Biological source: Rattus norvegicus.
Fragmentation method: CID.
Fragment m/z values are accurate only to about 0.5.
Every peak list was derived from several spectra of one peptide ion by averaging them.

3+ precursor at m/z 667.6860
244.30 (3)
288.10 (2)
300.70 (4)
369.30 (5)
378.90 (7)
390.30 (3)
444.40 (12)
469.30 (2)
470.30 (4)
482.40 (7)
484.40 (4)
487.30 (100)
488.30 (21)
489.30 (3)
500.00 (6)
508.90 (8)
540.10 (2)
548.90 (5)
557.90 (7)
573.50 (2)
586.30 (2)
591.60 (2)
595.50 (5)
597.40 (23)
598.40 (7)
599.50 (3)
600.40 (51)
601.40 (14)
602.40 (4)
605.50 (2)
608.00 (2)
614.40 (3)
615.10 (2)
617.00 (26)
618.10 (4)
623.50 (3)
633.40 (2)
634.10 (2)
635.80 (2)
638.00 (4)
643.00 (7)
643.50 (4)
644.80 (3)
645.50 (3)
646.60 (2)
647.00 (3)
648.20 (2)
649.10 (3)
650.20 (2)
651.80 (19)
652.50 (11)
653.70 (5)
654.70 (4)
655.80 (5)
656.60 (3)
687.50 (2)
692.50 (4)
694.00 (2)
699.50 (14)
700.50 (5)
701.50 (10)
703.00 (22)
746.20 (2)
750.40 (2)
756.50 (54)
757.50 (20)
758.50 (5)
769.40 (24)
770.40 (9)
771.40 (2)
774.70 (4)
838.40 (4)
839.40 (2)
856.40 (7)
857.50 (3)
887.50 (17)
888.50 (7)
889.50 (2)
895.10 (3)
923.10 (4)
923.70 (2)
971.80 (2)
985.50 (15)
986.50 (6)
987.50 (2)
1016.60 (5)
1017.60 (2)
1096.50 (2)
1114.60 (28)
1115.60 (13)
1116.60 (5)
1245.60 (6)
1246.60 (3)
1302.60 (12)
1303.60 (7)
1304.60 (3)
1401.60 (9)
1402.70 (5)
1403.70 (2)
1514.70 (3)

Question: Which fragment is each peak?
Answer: 369.30 b3, 390.30 y3, 444.40 y8++, 470.30 y4-NH3, 482.40 b4, 487.30 y4, 488.30 y4 M+1, 508.90 y9++, 557.90 b10++, 573.50 y10++, 597.40 b5, 598.40 b5 M+1, 600.40 y5, 601.40 y5 M+1, 617.00 y11++, 623.50 b11++, 651.80 b12++, 699.50 y6, 700.50 y6 M+1, 701.50 b13++, 703.00 y13++, 756.50 y7, 757.50 y7 M+1, 769.40 b7, 770.40 b7 M+1, 856.40 b8, 857.50 b8 M+1, 887.50 y8, 888.50 y8 M+1, 923.10 y17++, 985.50 b9, 986.50 b9 M+1, 1016.60 y9, 1017.60 y9 M+1, 1096.50 b10-H2O, 1114.60 b10, 1115.60 b10 M+1, 1245.60 b11, 1246.60 b11 M+1, 1302.60 b12, 1303.60 b12 M+1, 1401.60 b13, 1402.70 b13 M+1, 1514.70 b14

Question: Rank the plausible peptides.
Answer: RVILDGDSEEMGVIPSKR
Conf.: near certain, 99%

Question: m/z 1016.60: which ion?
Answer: The ion y9 accounts for m/z 1016.60: the last 9 residues (EMGVIPSKR), charge 1+.

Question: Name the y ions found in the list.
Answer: y3, y4, y5, y6, y7, y8, y9, y10, y11, y13 and y17.

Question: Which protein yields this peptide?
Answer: Disks large homolog 2 (Dlg2, Q63622), residues 583 to 600.

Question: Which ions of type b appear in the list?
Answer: b3, b4, b5, b7, b8, b9, b10, b11, b12, b13 and b14.